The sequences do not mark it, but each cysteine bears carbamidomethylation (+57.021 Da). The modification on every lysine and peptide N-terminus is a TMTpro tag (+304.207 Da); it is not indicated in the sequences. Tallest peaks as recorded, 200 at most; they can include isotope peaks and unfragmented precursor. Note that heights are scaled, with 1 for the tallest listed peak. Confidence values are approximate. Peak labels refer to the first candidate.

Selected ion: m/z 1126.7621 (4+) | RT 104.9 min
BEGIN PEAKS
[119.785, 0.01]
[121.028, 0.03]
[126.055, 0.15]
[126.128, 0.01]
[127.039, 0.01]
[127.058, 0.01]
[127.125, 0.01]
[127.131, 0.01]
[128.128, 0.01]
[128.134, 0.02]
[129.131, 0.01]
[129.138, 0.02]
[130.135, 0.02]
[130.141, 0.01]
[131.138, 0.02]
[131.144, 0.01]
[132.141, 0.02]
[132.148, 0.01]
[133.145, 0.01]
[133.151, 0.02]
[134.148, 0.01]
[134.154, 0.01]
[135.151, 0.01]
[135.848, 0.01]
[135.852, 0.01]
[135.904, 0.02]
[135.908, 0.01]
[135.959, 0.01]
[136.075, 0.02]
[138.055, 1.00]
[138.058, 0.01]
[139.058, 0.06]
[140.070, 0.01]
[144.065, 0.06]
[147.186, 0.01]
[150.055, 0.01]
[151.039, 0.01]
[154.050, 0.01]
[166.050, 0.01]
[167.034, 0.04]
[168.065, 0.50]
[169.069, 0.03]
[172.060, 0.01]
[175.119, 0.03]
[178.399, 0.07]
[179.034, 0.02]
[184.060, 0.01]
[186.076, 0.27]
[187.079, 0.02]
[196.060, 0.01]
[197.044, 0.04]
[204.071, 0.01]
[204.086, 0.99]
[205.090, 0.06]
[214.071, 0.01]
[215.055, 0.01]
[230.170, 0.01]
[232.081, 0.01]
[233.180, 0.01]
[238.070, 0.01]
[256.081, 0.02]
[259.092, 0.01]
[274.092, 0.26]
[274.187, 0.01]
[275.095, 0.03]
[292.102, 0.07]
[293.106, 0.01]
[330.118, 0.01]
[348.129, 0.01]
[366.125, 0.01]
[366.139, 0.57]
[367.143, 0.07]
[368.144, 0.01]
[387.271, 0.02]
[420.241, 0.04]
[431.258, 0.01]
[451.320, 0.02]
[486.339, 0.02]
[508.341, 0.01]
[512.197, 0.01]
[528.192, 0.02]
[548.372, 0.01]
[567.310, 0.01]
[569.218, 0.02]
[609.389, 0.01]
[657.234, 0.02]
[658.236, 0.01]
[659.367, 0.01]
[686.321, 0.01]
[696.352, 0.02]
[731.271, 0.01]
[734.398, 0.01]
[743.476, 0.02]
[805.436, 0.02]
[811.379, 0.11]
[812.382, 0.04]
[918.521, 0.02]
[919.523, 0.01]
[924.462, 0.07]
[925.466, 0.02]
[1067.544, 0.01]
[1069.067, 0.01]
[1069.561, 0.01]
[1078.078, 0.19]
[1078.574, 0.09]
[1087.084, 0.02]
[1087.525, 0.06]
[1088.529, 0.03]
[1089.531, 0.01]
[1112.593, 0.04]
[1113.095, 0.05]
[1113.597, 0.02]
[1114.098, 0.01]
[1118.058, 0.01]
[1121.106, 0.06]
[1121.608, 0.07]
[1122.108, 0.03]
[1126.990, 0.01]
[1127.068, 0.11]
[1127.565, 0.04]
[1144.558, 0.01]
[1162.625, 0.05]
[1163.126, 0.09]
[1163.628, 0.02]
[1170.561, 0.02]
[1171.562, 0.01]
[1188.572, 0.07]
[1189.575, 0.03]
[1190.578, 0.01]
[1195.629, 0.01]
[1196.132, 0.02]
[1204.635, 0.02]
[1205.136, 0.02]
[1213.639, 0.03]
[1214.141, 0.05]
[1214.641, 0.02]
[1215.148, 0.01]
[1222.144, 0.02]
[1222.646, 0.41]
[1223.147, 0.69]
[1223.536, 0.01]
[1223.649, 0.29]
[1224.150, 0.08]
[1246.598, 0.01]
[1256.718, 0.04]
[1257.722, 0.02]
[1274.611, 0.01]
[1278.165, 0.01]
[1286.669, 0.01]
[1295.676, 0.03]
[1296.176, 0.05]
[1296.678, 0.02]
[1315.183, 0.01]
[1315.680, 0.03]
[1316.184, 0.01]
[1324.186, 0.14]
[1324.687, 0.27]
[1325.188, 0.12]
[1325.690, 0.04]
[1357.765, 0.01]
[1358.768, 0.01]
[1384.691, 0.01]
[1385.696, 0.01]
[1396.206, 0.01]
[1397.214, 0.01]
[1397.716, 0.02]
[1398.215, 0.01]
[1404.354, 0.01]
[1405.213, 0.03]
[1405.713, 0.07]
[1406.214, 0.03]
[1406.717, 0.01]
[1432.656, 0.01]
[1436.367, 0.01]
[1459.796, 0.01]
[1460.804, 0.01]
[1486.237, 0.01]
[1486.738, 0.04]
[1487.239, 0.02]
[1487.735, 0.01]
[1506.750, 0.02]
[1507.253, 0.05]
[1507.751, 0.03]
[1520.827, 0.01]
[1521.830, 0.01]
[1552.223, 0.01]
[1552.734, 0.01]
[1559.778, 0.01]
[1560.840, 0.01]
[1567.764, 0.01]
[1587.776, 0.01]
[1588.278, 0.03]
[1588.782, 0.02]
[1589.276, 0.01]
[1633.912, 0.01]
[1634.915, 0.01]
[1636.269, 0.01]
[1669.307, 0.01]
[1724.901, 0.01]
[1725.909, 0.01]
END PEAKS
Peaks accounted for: {"126.128": "tag reporter", "127.125": "tag reporter", "127.131": "tag reporter", "128.128": "tag reporter", "128.134": "tag reporter", "129.131": "tag reporter", "129.138": "tag reporter", "130.135": "tag reporter", "130.141": "tag reporter", "131.138": "tag reporter", "131.144": "tag reporter", "132.141": "tag reporter", "132.148": "tag reporter", "133.145": "tag reporter", "133.151": "tag reporter", "134.148": "tag reporter", "134.154": "tag reporter", "135.151": "tag reporter", "136.075": "imm(Y)", "138.055": "HexNAc fragment oxonium", "139.058": "HexNAc fragment oxonium iso1", "144.065": "HexNAc fragment oxonium", "168.065": "HexNAc-2H2O oxonium", "169.069": "HexNAc-2H2O oxonium iso1", "175.119": "y1+", "186.076": "HexNAc-H2O oxonium", "187.079": "HexNAc-H2O oxonium iso1", "204.086": "HexNAc oxonium", "205.090": "HexNAc oxonium iso1", "274.092": "NeuAc-H2O oxonium", "274.187": "y2+", "275.095": "NeuAc-H2O oxonium iso1", "292.102": "NeuAc oxonium", "293.106": "NeuAc oxonium iso1", "366.139": "HexHexNAc oxonium", "367.143": "HexHexNAc oxonium iso1", "368.144": "HexHexNAc oxonium iso2", "387.271": "y3+", "420.241": "b1+", "486.339": "y4+", "512.197": "HexHexNAcFuc oxonium", "528.192": "Hex2HexNAc oxonium", "657.234": "HexHexNAcNeuAc oxonium", "658.236": "HexHexNAcNeuAc oxonium iso1", "696.352": "b3+", "743.476": "y7+", "811.379": "b4+", "812.382": "b4+ iso1", "924.462": "b5+", "925.466": "b5+ iso1", "1087.525": "b6+", "1088.529": "b6+ iso1", "1089.531": "b6+ iso2", "1121.106": "Y0++", "1121.608": "Y0++ iso1", "1122.108": "Y0++ iso2", "1170.561": "b7-H2O+", "1171.562": "b7-H2O+ iso1", "1188.572": "b7+", "1189.575": "b7+ iso1", "1190.578": "b7+ iso2", "1222.646": "Y1++", "1223.147": "Y1++ iso1", "1223.649": "Y1++ iso2", "1224.150": "Y1++ iso3", "1295.676": "Y1+Fuc++", "1296.176": "Y1+Fuc++ iso1", "1296.678": "Y1+Fuc++ iso2", "1324.186": "Y2++", "1324.687": "Y2++ iso1", "1325.188": "Y2++ iso2", "1325.690": "Y2++ iso3", "1397.214": "Y2+Fuc++", "1397.716": "Y2+Fuc++ iso1", "1398.215": "Y2+Fuc++ iso2", "1405.213": "Y3++", "1405.713": "Y3++ iso1", "1406.214": "Y3++ iso2", "1406.717": "Y3++ iso3", "1486.237": "Y4++", "1486.738": "Y4++ iso1", "1487.239": "Y4++ iso2", "1487.735": "Y4++ iso3"}
Proposed sequence: DFEDLYTPVN[Glycan:HexNAc5Hex5Fuc1NeuAc1]GSIVIVR (probable, 90%)
Chemical formula: C183[13C]7H304N28[15N]2O93; Error: +0.8 ppm; Share of listed intensity explained: 77%; Protein's organism: Homo sapiens; Precursor neutral mass: 4503.019 Da; Order not shown by the fragments: F2-E3, P8-N10, G11-I13

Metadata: The sample material stems from Homo sapiens. The sample was digested using trypsin. Instrument = Orbitrap Fusion Lumos; fragmentation = HCD.